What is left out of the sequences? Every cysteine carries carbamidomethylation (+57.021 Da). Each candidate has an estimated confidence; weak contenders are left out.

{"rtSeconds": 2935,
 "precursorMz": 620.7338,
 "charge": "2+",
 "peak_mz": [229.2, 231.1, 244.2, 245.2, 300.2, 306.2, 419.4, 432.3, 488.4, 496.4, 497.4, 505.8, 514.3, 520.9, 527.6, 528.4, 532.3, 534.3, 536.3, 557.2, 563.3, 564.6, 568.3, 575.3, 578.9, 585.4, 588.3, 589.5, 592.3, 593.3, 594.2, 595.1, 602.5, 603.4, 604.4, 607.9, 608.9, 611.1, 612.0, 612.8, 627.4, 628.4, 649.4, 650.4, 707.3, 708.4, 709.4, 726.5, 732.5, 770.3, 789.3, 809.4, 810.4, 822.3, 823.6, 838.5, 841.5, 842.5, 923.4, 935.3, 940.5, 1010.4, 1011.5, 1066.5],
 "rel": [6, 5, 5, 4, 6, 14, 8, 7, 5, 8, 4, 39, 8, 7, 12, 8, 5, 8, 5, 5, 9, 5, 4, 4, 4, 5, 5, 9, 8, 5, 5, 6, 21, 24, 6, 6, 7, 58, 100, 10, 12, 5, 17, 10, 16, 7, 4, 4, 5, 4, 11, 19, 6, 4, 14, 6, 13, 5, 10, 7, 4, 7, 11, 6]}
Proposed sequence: DDSNCDDIMR 99%
Monoisotopic mass: 1239.4496 Da
Share of listed intensity explained: 45%
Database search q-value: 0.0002
Residues the ladder does not order: none
Assignments: 612.0 [precursor-H2O^2], 505.8 [y8^2], 809.4 [y6], 649.4 [y5], 707.3 [b6], 306.2 [y2], 923.4 [y7], 563.3 [y9^2], 534.3 [y4], 419.4 [y3], 592.3 [b5], 1010.4 [y8], 708.4 [b6 M+1], 432.3 [b4], 935.3 [b8], 810.4 [y6 M+1], 300.2 [b3-H2O], 1066.5 [b9], 231.1 [b2], 822.3 [b7], 575.3 [b5-NH3]

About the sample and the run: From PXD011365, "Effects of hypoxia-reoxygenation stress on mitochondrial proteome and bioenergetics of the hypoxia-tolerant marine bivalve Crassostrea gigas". The sample derives from Magallana gigas. Recorded for this sample: material: gill mitochondria; extract: phosphoprotein-enriched mitochondrial proteins. The proteins underwent trypsin digestion. The experiment used CID for fragmentation. Expect fragment mass errors of up to 0.5 m/z.